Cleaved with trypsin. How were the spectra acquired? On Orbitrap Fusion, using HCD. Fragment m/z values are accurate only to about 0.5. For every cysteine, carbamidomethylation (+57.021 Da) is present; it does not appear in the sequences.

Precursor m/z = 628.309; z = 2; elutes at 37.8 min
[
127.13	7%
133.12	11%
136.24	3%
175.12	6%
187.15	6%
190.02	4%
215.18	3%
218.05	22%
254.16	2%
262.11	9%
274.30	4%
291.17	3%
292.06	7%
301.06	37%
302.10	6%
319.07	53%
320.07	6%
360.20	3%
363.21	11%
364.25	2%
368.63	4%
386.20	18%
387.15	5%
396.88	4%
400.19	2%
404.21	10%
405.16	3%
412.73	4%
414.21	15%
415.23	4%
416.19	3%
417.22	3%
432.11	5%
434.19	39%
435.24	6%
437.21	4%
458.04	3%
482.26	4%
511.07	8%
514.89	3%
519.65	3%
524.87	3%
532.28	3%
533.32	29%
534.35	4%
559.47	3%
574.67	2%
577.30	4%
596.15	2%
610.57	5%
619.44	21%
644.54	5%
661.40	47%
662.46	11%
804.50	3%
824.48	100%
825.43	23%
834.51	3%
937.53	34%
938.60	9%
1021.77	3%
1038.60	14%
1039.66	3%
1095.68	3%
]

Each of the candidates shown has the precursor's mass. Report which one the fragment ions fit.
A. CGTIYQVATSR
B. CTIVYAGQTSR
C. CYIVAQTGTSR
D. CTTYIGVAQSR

Best fit: A
In terms of matched b and y ions, the counts are 15 for A, 6 for B, 6 for C and 4 for D.

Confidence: confident, 99%
Identified fragments: 824.48 (y7); 319.07 (b3); 661.40 (y6); 434.19 (y4); 301.06 (b3-H2O); 937.53 (y8); 533.32 (y5); 825.43 (y7 13C); 218.05 (b2); 619.44 (p-H2O(2+)); 414.21 (b4-H2O); 1038.60 (y9); 662.46 (y6 13C); 363.21 (y3); 133.12 (a1); 404.21 (a4); 262.11 (y2); 938.60 (y8 13C); 175.12 (y1); 435.24 (y4 13C); 432.11 (b4); 534.35 (y5 13C); 190.02 (a2); 415.23 (b4-H2O 13C); 412.73 (y7(2+)); 577.30 (b5-H2O); 1095.68 (y10); 291.17 (a3); 1039.66 (y9 13C); 136.24 (Imm-Y); 364.25 (y3 13C)